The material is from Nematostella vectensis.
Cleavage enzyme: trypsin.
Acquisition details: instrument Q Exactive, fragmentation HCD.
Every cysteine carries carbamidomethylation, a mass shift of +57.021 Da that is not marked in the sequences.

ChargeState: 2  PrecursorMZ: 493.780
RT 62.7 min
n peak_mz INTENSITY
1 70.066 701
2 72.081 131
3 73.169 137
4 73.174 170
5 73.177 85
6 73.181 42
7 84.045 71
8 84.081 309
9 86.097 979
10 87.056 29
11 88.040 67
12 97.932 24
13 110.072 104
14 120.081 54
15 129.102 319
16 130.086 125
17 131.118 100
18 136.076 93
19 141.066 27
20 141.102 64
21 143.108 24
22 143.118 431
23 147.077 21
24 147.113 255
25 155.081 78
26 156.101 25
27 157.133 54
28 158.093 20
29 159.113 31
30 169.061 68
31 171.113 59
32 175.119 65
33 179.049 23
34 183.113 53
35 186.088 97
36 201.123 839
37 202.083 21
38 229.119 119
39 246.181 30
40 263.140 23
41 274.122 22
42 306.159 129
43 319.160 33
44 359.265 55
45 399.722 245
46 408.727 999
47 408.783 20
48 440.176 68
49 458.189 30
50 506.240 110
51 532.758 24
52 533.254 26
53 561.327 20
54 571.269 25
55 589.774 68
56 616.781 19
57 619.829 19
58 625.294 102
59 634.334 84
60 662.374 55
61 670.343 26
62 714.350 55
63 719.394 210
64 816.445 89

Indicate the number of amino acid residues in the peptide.
Peptide length = 10 residues.

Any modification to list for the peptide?
Modifications to report: none.

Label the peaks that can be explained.
147.113 → y_1
246.181 → y_2
359.265 → y_3
561.327 → y_5
662.374 → y_6
719.394 → y_7
816.445 → y_8
408.727 → y_8^2
171.113 → b_2
129.102 → y_1-18
130.086 → y_1-17
399.722 → y_8-18^2
143.118 → a_2
155.081 → int(PG)
201.123 → int(DI-28)
229.119 → int(DI)
458.189 → int(PGTSD)
571.269 → int(PGTSDI)
70.066 → immonium P
72.081 → immonium V
84.081 → immonium K-17
86.097 → immonium L/I
88.040 → immonium D

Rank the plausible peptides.
1. GLPGTSDIVK (0.99)

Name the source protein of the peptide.
Uncharacterized protein (NEMVEDRAFT_v1g240898, A7RV51), residues 165 to 174.

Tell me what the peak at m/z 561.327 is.
The ion y_5 gives the peak at m/z 561.327; it corresponds to the last 5 residues (SDIVK), charge 1+.

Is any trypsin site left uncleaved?
Missed sites: 0.